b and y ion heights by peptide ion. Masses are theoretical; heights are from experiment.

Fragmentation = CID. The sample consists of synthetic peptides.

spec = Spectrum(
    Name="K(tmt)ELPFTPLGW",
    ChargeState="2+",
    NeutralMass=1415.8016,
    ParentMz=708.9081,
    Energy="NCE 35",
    mass=[262.119, 375.203, 422.760, 472.255, 473.284, 487.308, 521.810, 573.303, 578.352, 600.392, 606.863, 697.445, 817.424, 844.513, 930.508, 945.561, 1042.613, 1059.551, 1155.698, 1212.719],
    intensity=[5, 2, 1, 77, 17, 8, 9, 19, 49, 35, 74, 5, 18, 17, 6, 100, 1, 2, 3, 4],
    annotation=["y2", "y3", "b5 2+", "y4", "b6 2+", "b2", "b7 2+", "y5", "b8 2+", "b3", "b9 2+", "b4", "y7", "b5", "y8", "b6", "b7", "y9", "b8", "b9"]
)

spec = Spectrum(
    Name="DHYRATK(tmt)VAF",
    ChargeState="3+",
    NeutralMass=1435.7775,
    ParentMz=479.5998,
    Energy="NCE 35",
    mass=[166.086, 208.582, 237.123, 253.093, 286.632, 322.151, 347.228, 372.675, 397.752, 416.156, 433.271, 511.321, 551.304, 592.853, 600.838, 636.357, 794.497],
    intensity=[15, 2, 12, 20, 5, 3, 2, 7, 7, 10, 2, 10, 12, 100, 25, 61, 3],
    annotation=["y1", "b3 2+", "y2", "b2", "b4 2+", "b5 2+", "y4 2+", "b6 2+", "y5 2+", "b3", "y6 2+", "y7 2+", "b7 2+", "y8 2+", "b8 2+", "b9 2+", "y5"]
)

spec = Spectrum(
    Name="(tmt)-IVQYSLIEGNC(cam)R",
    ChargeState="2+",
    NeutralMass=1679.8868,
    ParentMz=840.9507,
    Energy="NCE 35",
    mass=[335.150, 343.254, 431.216, 442.323, 449.193, 506.214, 570.381, 620.293, 635.257, 733.445, 748.341, 820.477, 861.425, 933.561, 948.457, 1046.645, 1111.520, 1175.687, 1232.709, 1239.579, 1338.647, 1346.752, 1506.782],
    intensity=[4, 49, 1, 40, 2, 77, 47, 2, 28, 37, 22, 34, 18, 42, 52, 50, 56, 67, 6, 55, 100, 8, 6],
    annotation=["y2", "b1", "y7 2+", "b2", "y3", "y4", "b3", "y10 2+", "y5", "b4", "y6", "b5", "y7", "b6", "y8", "b7", "y9", "b8", "b9", "y10", "y11", "b10", "b11"]
)

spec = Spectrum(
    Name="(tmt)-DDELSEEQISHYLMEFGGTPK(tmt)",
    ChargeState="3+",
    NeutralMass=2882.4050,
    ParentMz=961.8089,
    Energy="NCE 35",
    mass=[345.197, 376.276, 460.224, 473.328, 574.376, 589.267, 631.398, 688.419, 702.351, 754.892, 756.854, 789.383, 798.408, 835.488, 838.386, 854.950, 894.928, 918.425, 964.530, 983.501, 1024.970, 1047.468, 1091.538, 1095.571, 1098.504, 1127.015, 1148.080, 1155.525, 1175.526, 1206.049, 1208.655, 1212.601, 1254.576, 1270.115, 1288.611, 1371.718, 1375.643, 1508.777, 1512.702, 1595.809, 1675.765],
    intensity=[3, 11, 10, 67, 7, 6, 17, 52, 9, 5, 35, 7, 3, 45, 100, 1, 63, 18, 1, 2, 93, 13, 2, 33, 53, 38, 4, 23, 18, 45, 32, 7, 2, 6, 23, 14, 17, 2, 2, 3, 1],
    annotation=["b1", "y1", "b2", "y2", "y3", "b3", "y4", "y5", "b4", "y11 2+", "b11 2+", "b5", "y12 2+", "y6", "b12 2+", "y13 2+", "b13 2+", "b6", "y7", "y15 2+", "b15 2+", "b7", "y17 2+", "y8", "b16 2+", "b17 2+", "y18 2+", "b18 2+", "b8", "b19 2+", "y9", "y19 2+", "b20 2+", "y20 2+", "b9", "y10", "b10", "y11", "b11", "y12", "b12"]
)